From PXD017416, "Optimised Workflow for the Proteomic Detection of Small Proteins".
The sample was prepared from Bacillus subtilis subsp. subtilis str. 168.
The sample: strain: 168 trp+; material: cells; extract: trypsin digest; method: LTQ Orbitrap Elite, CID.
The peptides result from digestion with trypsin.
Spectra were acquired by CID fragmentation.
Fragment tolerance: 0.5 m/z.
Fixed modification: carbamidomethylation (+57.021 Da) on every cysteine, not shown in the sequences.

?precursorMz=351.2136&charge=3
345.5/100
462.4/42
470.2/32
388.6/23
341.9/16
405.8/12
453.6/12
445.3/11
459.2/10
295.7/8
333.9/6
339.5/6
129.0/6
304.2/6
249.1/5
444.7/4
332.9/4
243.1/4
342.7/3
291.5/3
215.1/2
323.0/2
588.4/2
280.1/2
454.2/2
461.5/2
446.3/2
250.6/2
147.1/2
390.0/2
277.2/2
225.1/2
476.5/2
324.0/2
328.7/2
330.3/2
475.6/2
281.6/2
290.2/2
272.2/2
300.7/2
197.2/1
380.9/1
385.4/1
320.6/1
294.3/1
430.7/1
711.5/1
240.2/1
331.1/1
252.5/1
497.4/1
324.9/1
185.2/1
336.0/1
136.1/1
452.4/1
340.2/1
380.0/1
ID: KLVEHGLQK (99%)
Modified residues: none
Elemental formula: C47H82N14O13
Backbone bonds with an ion: 5 of 8
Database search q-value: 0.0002
Protein match: Surfactin synthase subunit 2 (srfAB, Q04747)
Taxon: Bacillus subtilis
Precursor neutral mass: 1050.619 Da
Order not shown by the fragments: V3-E4, L7-K9
Peak annotations: 445.3 y4 | 291.5 y5^2 | 405.8 y7^2 | 462.4 y8^2 | 470.2 b4 | 304.2 b5^2 | 332.9 b6^2 | 129.0 y1-H2O | 295.7 b5-NH3^2 or b5-H2O^2 | 453.6 b8^2 or y8-H2O^2 | 345.5 prec-H2O^3 | 446.3 y4+i